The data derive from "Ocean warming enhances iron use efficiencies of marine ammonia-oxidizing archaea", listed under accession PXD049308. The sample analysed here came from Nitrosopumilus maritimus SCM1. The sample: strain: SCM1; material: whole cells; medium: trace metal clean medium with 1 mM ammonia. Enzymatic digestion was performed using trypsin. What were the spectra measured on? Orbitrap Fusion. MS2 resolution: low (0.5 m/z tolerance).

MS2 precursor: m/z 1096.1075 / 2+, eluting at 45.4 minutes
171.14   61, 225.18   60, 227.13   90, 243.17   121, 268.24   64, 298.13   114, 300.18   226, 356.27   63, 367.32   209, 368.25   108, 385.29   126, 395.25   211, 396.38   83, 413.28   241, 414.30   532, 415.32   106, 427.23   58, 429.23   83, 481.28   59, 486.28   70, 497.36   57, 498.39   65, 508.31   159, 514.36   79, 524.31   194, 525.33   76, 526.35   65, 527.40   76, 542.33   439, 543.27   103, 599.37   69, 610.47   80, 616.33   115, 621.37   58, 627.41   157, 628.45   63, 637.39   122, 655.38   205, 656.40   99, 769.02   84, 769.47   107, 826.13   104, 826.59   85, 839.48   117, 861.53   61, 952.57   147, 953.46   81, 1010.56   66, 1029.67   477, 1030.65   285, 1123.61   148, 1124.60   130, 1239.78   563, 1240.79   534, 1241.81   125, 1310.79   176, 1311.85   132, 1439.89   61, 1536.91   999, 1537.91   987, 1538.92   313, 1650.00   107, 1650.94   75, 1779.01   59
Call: ELGIELPEAPIPAGNYIPAVK
How sure: secure
Modifications: none; Calculated mass: 2190.1936 Da; Precursor error: +3.1 ppm; Matched intensity: 72%; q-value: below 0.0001; Protein: Endoribonuclease L-PSP (Nmar_1092, A9A4L0); Species: Nitrosopumilus maritimus; Neutral mass: 2190.200 Da; Stretches of unproven order: E1-L2, P10-I11, P12-A13, G14-Y16, P18-K21
Fragment annotation:
225.18 b2-H2O
243.17 b2
300.18 b3
385.29 a4
395.25 b4-H2O
413.28 b4
414.30 y4
415.32 y4+i
514.36 a5
524.31 b5-H2O
527.40 y5
542.33 b5
543.27 b5+i
627.41 a6
637.39 b6-H2O
655.38 b6
656.40 b6+i
769.02 y15²⁺
861.53 y8
952.57 b9
953.46 b9+i
1029.67 y10
1030.65 y10+i
1239.78 y12
1240.79 y12+i
1310.79 y13
1311.85 y13+i
1439.89 y14
1536.91 y15
1537.91 y15+i
1650.00 y16
1650.94 y16+i
1779.01 y17